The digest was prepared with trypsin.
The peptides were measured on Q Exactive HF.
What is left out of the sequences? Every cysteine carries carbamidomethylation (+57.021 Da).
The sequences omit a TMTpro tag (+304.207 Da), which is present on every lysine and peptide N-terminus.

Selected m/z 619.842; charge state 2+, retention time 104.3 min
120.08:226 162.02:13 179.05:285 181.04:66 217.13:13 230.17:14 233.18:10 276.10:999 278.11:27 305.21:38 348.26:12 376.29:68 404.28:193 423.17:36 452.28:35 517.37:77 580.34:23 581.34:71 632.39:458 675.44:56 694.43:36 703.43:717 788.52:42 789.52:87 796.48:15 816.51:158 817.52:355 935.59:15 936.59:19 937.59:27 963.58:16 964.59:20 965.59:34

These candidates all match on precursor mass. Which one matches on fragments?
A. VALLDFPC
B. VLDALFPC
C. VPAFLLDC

B. b and y ions matched in the spectrum: 6 for A, 9 for B and 2 for C.

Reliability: high
Fragment annotation: 276.10 y2; 703.43 b4; 632.39 b3; 179.05 y1; 120.08 F immonium; 404.28 b1; 816.51 b5; 517.37 b2; 376.29 a1; 675.44 a4; 788.52 a5; 305.21 whole tag; 423.17 y3; 963.58 b6; 935.59 a6